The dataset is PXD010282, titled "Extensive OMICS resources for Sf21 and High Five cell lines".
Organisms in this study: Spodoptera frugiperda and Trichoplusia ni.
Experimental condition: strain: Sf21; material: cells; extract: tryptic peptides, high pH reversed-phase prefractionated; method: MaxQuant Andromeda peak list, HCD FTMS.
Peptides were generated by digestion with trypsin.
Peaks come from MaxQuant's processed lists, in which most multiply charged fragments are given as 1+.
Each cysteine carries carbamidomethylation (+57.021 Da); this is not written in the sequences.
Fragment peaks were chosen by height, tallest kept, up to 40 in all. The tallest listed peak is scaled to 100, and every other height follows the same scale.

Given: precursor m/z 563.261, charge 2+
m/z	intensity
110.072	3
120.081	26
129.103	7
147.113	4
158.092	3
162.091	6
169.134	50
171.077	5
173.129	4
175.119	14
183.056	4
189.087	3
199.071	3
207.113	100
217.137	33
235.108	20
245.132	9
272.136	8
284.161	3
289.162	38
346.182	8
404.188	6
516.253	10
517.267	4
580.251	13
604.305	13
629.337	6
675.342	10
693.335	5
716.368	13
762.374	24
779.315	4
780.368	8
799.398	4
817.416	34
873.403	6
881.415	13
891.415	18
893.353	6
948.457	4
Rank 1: SFESASIDNR, probability 99%
Mods: none | Elemental formula: C46H72N14O19 | Calculated mass: 1124.5098 Da | Bonds covered: 8 of 9 | Neutral mass: 1124.507 Da | Termini: one end was not made by the enzyme
Marked peaks: {"120.08": "Imm-F", "158.09": "y1-NH3", "175.12": "y1", "207.11": "a2", "235.11": "b2", "272.14": "y2-NH3", "289.16": "y2", "404.19": "y3", "517.27": "y4", "604.31": "y5", "675.34": "y6", "762.37": "y7", "873.40": "y8-H2O", "891.42": "y8"}